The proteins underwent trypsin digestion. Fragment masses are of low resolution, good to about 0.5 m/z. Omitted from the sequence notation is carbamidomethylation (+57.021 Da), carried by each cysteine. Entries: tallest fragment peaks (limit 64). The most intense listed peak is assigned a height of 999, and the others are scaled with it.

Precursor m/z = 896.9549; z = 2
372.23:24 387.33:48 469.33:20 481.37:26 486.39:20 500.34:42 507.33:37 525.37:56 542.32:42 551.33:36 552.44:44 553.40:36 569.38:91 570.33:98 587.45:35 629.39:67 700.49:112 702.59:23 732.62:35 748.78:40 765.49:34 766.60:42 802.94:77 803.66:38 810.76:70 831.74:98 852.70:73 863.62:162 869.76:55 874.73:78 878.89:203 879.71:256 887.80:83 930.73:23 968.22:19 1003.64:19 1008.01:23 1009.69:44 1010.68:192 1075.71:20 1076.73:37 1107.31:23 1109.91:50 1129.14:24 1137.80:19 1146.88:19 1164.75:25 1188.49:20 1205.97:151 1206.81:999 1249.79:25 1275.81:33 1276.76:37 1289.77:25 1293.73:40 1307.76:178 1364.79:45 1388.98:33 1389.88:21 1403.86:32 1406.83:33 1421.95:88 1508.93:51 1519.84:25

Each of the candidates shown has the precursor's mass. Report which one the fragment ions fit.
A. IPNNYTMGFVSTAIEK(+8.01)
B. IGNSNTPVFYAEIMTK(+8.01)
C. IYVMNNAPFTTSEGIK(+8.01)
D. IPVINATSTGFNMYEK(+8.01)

Best fit: B
b and y ions matched: 2 for A, 18 for B, 1 for C and 1 for D.

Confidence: very strong
Labelled peaks: 387.33 y_3, 500.34 y_4, 629.39 y_5, 700.49 y_6, 863.62 y_7, 1010.68 y_8, 1206.81 y_10, 1307.76 y_11, 1421.95 y_12, 1508.93 y_13, 372.23 b_4, 486.39 b_5, 587.45 b_6, 930.73 b_9, 1164.75 b_11, 1293.73 b_12, 1406.83 b_13, 1289.77 y_11-H2O, 1403.86 y_12-H2O, 831.74 y_15-H2O(2+), 469.33 b_5-NH3, 569.38 b_6-H2O, 570.33 b_6-NH3, 765.49 b_8-H2O, 766.60 b_8-NH3, 1075.71 b_10-H2O, 1076.73 b_10-NH3, 1275.81 b_12-H2O, 1276.76 b_12-NH3, 1388.98 b_13-H2O, 1519.84 b_14-H2O, 887.80 p-H2O(2+)